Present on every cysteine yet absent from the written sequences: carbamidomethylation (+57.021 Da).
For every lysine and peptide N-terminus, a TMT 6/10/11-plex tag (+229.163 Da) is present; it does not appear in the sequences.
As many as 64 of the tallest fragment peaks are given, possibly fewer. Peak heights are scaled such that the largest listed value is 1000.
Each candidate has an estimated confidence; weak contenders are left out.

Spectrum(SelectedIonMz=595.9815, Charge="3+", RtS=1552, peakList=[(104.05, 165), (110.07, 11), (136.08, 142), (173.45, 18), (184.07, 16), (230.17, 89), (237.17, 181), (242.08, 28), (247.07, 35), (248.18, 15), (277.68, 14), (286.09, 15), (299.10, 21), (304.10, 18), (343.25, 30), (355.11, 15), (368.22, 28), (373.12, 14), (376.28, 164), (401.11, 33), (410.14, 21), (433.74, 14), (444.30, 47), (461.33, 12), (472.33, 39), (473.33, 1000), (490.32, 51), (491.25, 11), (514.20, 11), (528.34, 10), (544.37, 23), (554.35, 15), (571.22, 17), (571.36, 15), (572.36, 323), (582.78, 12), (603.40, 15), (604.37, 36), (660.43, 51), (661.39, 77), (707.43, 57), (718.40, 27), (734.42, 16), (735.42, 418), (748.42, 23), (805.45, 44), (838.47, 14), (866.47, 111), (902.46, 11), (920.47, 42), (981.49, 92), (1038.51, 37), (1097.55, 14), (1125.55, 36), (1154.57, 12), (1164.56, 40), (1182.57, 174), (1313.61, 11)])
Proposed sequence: LTQYMDGSGMPK (99%)
Molecular formula: C72[13C]8H130N16[15N]2O23S2
Theoretical neutral mass: 1784.9207 Da
Bond coverage: 11 of 11
Order not shown by the fragments: none
Interpreted peaks: 104.05 (Imm-M), 136.08 (Imm-Y), 230.17 (cleaved tag), 237.17 (y2(2+)), 247.07 (int MD), 304.10 (int MDG), 343.25 (b1), 376.28 (y1), 410.14 (int YMD), 444.30 (b2), 473.33 (y2), 544.37 (a3), 554.35 (b3-H2O), 572.36 (b3), 604.37 (y3), 661.39 (y4), 707.43 (a4), 718.40 (b4-NH3), 735.42 (b4), 748.42 (y5), 805.45 (y6), 838.47 (a5), 866.47 (b5), 902.46 (y7-H2O), 920.47 (y7), 981.49 (b6), 1038.51 (b7), 1097.55 (a8), 1125.55 (b8), 1154.57 (a9), 1164.56 (b9-H2O), 1182.57 (b9), 1313.61 (b10)

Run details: The sample comes from Homo sapiens. Peptides were generated by digestion with trypsin. Tandem mass spectra were obtained on Orbitrap Fusion by means of HCD fragmentation.